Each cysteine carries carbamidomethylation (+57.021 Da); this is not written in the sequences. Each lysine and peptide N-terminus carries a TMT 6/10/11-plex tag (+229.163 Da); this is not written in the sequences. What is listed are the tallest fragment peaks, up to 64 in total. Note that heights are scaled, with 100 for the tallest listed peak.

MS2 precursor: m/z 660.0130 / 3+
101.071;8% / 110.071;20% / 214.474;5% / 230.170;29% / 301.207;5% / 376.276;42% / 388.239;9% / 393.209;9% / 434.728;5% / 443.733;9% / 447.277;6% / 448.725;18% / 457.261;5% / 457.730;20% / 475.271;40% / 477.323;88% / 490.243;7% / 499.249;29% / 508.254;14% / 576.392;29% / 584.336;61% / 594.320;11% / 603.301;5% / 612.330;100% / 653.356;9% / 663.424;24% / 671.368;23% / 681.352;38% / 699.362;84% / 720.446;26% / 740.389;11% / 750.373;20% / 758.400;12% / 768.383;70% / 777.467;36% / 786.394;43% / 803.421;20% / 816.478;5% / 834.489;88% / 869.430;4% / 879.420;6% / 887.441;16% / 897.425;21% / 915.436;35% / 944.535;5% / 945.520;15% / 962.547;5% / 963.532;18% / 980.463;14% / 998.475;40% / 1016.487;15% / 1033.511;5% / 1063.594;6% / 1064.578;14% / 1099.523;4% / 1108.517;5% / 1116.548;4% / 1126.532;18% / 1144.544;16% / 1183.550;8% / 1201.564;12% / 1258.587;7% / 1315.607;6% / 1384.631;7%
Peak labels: 376.276 y_1 +K, 477.323 y_2 +T, 576.392 y_3 +V, 663.424 y_4 +S, 720.446 y_5 +G, 777.467 y_6 +G, 834.489 y_7 +G, 962.547 y_8 +Q, 1063.594 y_9 +T, 301.207 b_1 +A, 388.239 b_2 +S, 475.271 b_3 +S, 612.330 b_4 +H, 699.362 b_5 +S, 786.394 b_6 +S, 915.436 b_7 +Q[Deamidated], 1016.487 b_8 +T, 1144.544 b_9 +Q, 1201.564 b_10 +G, 1258.587 b_11 +G, 1315.607 b_12 +G, 816.478 y_7-H2O, 944.535 y_8-H2O, 945.520 y_8-NH3, 457.261 b_3-H2O, 594.320 b_4-H2O, 681.352 b_5-H2O, 768.383 b_6-H2O, 897.425 b_7-H2O, 998.475 b_8-H2O, 1126.532 b_9-H2O, 1183.550 b_10-H2O, 1384.631 b_13-H2O, 447.277 a_3, 584.336 a_4, 671.368 a_5, 758.400 a_6, 887.441 a_7, 1116.548 a_9, 101.071 immonium Q, 110.071 immonium H, 230.170 tag ion
Putative peptide: ASSHSSQ[Deamidated]TQGGGSVTK (confidence 95%)
PTMs: deamidation on Q7
Formula: C75[13C]8H138N22[15N]2O31
Precursor error: +0.1 ppm
Cleavages seen: 15 of 15
Protein: Prelamin-A/C (LMNA, P02545)
Residues: 402-417
Protein's organism: Homo sapiens
Observed mass: 1977.017 Da
Order not fixed by the main ion series: none

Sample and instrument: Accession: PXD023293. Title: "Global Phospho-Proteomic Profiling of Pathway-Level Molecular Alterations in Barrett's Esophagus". Sample species: Homo sapiens. Digestion: trypsin. Recorded on Q Exactive HF-X. The peak lists were processed by MaxQuant, which moves fragments of known charge to their 1+ m/z.